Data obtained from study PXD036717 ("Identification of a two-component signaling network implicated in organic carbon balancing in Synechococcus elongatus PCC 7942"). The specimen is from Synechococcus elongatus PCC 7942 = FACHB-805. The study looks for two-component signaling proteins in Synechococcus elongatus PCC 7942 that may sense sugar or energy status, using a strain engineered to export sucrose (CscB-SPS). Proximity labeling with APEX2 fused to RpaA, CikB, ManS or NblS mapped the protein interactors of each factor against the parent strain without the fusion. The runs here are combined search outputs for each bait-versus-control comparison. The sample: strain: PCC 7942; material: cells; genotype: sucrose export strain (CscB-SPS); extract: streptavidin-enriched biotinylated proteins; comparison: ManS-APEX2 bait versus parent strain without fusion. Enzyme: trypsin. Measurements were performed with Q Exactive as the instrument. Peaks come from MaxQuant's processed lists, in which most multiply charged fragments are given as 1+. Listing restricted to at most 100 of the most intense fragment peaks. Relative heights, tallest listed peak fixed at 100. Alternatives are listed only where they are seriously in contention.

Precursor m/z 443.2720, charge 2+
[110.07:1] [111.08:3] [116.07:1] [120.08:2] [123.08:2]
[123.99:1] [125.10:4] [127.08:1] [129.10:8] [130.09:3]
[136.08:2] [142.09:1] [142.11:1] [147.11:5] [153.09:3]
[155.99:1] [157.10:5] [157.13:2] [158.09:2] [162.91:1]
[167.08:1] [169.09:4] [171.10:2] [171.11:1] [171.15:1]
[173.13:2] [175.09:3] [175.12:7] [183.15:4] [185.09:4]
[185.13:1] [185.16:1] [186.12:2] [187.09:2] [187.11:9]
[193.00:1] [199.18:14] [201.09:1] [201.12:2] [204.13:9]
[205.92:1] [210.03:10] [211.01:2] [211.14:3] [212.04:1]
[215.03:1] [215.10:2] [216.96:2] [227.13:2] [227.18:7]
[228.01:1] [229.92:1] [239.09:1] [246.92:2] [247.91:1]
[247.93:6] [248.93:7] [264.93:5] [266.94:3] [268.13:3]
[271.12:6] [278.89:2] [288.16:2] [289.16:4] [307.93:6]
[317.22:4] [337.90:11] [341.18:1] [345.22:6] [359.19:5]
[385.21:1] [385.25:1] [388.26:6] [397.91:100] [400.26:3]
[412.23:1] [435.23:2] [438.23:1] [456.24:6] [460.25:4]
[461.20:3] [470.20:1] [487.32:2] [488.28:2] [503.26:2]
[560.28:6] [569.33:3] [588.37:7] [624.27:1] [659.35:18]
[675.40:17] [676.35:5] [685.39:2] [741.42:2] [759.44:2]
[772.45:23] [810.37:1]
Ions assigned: 147.11 (y1 +K); 204.13 (y2 +G); 317.22 (y3 +I); 388.26 (y4 +A); 487.32 (y5 +V); 588.37 (y6 +T); 675.40 (y7 +S); 772.45 (y8 +P); 211.14 (b2 +IP); 569.33 (b6); 129.10 (y1-H2O); 130.09 (y1-NH3); 186.12 (y2-H2O); 187.11 (y2-NH3); 183.15 (a2); 288.16 (internal-STV); 359.19 (internal-STVA); 385.21 (internal-PSTV); 456.24 (internal-PSTVA)
Interpretation: IPSTVAIGK
Certainty: 99%
Modified residues: none
Theoretical neutral mass: 884.5331 Da
Intensity explained: 26%
Bonds covered: 8 of 8
From protein: Probable anion transporting ATPase (Synpcc7942_2085, Q31LF4)
Position in protein: 68-76
Protein's organism: Synechococcus elongatus
Stretches of unproven order: none